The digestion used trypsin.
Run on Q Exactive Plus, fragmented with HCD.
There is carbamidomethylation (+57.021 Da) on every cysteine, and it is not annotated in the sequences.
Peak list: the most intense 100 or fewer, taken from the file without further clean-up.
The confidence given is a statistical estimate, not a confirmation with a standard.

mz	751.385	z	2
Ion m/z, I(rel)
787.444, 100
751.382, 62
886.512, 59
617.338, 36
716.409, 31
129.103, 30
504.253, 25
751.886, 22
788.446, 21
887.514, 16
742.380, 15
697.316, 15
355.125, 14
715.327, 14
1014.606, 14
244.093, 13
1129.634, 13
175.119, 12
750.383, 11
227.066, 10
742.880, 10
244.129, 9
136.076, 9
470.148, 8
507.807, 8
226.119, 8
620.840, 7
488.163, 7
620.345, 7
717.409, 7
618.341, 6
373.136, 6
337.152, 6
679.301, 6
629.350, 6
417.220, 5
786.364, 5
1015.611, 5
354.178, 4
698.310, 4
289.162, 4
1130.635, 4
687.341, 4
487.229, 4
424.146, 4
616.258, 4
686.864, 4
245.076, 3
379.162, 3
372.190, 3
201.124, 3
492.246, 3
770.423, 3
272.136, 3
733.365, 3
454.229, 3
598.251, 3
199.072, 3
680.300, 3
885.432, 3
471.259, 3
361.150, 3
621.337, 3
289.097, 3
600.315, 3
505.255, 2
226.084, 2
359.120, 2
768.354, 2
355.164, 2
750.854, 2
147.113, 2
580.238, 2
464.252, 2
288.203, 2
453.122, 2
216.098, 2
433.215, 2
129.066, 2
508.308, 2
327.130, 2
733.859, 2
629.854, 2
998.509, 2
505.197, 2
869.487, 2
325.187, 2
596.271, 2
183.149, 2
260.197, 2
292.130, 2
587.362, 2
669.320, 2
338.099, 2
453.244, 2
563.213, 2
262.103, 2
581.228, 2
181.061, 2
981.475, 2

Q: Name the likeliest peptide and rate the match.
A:
* EDQDKVAVLSQNR [confident, 99%]

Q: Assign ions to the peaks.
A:
y1: 175.119
y2: 289.162
y3: 417.220
y4: 504.253
y5: 617.338
y6: 716.409
y7: 787.444
y8: 886.512
y9: 1014.606
y9²⁺: 507.807
y10: 1129.634
y11²⁺: 629.350
y12²⁺: 686.864
b2: 245.076
b3: 373.136
b4: 488.163
b5: 616.258
b6: 715.327
b7: 786.364
b8: 885.432
b9: 998.509
y2-NH3: 272.136
y4-NH3: 487.229
y5-NH3: 600.315
y7-NH3: 770.423
y8-NH3: 869.487
y11-H2O²⁺: 620.345
y11-NH3²⁺: 620.840
b2-H2O: 227.066
b3-H2O: 355.125
b4-H2O: 470.148
b5-H2O: 598.251
b6-H2O: 697.316
b7-H2O: 768.354
parent-H2O²⁺: 742.380
parent²⁺: 751.382
int(LS): 201.124
int(SQ): 216.098
int(DQ): 244.093
int(DK): 244.129
int(DQD): 359.120
int(QDK): 372.190
int(QDKV): 471.259
y4 13C: 505.255
y9²⁺ 13C: 508.308
y5 13C: 618.341
y11-NH3²⁺ 13C: 621.337
y11²⁺ 13C: 629.854
y6 13C: 717.409
parent-H2O²⁺ 13C: 742.880
parent²⁺ 13C: 751.886
y7 13C: 788.446
y8 13C: 887.514
y9 13C: 1015.611
y10 13C: 1130.635

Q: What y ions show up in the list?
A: y1, y2, y3, y4, y5, y6, y7, y8, y9, y10, y11 and y12.